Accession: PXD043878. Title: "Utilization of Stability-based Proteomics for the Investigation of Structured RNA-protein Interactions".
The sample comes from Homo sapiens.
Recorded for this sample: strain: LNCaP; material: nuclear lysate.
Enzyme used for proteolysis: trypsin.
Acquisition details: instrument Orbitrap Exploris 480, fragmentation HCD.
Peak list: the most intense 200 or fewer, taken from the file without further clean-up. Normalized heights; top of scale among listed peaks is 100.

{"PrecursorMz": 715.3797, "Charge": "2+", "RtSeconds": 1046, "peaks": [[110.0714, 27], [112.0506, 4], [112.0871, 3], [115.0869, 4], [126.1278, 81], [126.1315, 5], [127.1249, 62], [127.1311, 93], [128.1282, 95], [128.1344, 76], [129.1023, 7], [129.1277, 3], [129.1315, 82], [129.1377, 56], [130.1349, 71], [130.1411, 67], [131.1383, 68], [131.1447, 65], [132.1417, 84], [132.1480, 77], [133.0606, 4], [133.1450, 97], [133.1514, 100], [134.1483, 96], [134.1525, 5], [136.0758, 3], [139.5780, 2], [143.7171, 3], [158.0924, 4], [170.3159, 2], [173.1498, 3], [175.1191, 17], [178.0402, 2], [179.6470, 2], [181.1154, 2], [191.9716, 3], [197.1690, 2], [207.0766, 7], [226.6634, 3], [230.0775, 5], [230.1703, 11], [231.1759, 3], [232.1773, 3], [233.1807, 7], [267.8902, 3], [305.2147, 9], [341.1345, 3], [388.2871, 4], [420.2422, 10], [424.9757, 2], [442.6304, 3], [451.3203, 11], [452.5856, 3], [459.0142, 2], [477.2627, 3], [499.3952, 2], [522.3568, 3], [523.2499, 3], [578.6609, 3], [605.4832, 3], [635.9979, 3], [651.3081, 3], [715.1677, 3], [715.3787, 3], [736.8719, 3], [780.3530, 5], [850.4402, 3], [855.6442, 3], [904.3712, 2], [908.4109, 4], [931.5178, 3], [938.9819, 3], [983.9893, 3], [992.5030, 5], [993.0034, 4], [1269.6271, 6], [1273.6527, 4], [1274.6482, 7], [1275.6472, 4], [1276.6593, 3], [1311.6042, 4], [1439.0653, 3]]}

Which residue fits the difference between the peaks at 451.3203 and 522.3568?
gap=71.0365; residue=alanine (A); residue mass=71.0371

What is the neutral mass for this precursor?
By the relation M = (m/z − 1.00728) × 2, M is 1428.745 Da.

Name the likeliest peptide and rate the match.
(tmtpro)-DCQEQAK(tmtpro)
Reliability: almost certain
Also possible: none in contention

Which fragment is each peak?
126.13 -> reporter | 126.13 -> reporter | 127.12 -> reporter | 127.13 -> reporter | 128.13 -> reporter | 128.13 -> reporter | 129.13 -> reporter | 129.13 -> reporter | 129.14 -> reporter | 130.13 -> reporter | 130.14 -> reporter | 131.14 -> reporter | 131.14 -> reporter | 132.14 -> reporter | 132.15 -> reporter | 133.15 -> reporter | 133.15 -> reporter | 134.15 -> reporter | 134.15 -> reporter | 305.21 -> whole tag | 420.24 -> b1 | 451.32 -> y1 | 522.36 -> y2 | 523.25 -> b2 | 651.31 -> b3 | 780.35 -> b4 | 908.41 -> b5

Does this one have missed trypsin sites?
Zero missed sites.